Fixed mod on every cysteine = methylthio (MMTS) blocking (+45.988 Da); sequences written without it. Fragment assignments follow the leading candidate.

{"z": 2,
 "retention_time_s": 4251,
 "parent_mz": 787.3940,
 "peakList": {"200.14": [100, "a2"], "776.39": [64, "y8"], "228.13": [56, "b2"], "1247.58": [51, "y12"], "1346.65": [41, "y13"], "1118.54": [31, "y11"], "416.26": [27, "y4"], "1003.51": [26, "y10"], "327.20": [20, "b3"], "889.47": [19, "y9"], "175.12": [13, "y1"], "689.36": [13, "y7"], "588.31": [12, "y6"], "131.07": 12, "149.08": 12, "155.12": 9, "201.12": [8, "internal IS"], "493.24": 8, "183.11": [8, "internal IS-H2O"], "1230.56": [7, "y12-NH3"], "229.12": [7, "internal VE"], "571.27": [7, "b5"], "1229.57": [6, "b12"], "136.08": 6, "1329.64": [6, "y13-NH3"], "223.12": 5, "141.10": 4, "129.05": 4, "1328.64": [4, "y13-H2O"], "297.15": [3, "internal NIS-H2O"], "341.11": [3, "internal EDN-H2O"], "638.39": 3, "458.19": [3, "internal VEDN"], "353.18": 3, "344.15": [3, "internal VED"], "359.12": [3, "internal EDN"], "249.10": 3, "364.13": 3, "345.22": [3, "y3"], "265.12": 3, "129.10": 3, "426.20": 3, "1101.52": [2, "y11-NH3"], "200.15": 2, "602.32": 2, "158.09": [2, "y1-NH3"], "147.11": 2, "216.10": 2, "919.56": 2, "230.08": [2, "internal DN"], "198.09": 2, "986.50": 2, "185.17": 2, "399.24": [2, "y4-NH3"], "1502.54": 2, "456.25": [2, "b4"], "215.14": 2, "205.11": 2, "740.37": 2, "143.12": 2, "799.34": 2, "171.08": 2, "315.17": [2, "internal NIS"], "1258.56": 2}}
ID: NIVEDNISTGDAGLR, confident
Modified residues: none
Error: -0.6 ppm
Bond coverage: 11 of 14
Measured neutral mass: 1572.773 Da

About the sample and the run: This one is from Marchantia polymorpha. The digestion used trypsin. Mass spectrometer: Orbitrap Exploris 480. Fragmentation method: HCD.